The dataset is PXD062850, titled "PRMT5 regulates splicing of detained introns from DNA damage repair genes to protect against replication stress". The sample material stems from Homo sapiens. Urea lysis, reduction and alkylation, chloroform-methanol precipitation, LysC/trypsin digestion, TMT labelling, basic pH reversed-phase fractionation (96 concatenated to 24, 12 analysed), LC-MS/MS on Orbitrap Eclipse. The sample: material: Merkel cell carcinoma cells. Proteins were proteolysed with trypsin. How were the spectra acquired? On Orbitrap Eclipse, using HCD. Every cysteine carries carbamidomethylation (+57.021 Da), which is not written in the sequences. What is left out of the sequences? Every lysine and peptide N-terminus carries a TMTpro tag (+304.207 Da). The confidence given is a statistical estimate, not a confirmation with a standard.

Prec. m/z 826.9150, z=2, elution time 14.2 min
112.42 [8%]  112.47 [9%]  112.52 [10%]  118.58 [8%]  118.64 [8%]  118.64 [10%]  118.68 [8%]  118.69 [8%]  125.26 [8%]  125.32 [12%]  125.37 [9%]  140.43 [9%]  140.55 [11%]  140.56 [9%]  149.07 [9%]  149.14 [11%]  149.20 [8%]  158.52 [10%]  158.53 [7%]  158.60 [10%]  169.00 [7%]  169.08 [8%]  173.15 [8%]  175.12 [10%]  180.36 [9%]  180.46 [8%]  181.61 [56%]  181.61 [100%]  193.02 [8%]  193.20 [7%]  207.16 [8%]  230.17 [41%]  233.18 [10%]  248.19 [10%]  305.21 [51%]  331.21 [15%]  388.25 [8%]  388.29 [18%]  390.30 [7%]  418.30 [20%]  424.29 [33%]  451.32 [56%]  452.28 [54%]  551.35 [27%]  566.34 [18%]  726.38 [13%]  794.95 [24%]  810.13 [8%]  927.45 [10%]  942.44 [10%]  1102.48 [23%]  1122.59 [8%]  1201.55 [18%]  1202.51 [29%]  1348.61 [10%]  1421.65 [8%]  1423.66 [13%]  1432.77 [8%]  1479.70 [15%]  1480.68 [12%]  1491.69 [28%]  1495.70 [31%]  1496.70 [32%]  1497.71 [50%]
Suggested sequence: FVCDTCDK - confident, 99%
Modified residues: only the fixed ones
Chemical formula: C58[13C]14H115N13[15N]4O22S2
Calculated monoisotopic mass: 1651.8195 Da
Backbone bonds with an ion: 6 of 7
From protein: Ras-responsive element-binding protein 1 (RREB1, Q92766)
Location: 316-323
Precursor neutral mass: 1651.815 Da
Assignments: y1+ at 451.32; y2+ at 566.34; y3+ at 726.38; y5+ at 942.44; y6+ at 1102.48; y7+ at 1201.55; b1+ at 452.28; b2+ at 551.35; b5+ at 927.45; b7+ at 1202.51; a1+ at 424.29; intact tag at 305.21